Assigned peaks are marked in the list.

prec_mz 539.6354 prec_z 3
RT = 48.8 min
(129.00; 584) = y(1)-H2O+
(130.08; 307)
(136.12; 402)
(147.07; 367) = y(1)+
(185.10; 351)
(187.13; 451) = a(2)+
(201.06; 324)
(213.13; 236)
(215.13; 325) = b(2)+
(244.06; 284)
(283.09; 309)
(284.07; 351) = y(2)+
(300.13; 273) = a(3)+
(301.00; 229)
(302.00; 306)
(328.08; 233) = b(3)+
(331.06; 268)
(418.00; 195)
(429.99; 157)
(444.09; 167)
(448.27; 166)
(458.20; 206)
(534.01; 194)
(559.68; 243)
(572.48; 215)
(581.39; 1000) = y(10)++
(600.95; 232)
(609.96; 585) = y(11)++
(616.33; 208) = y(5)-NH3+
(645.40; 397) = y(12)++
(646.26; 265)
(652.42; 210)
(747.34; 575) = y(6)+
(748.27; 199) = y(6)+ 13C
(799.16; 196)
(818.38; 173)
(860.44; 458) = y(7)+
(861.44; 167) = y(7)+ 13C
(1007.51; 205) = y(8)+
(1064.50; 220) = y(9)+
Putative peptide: VDIAGPGFINVHLHK, secure
Modified residues: none | Molecular formula: C75H117N21O19 | Calculated monoisotopic mass: 1615.8835 Da | Share of listed intensity explained: 54% | Precursor neutral mass: 1615.884 Da | Stretches of unproven order: V1-D2, N10-L13

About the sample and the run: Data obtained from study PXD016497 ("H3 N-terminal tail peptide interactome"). Sample: Xenopus laevis. The sample: material: egg extract; extract: biotinylated H3.3 N-terminal tail peptide pull-down, streptavidin beads. Digestion of the proteins employed trypsin. Instrument and fragmentation method: Orbitrap Fusion, HCD. Fragment masses are of low resolution, good to about 0.5 m/z.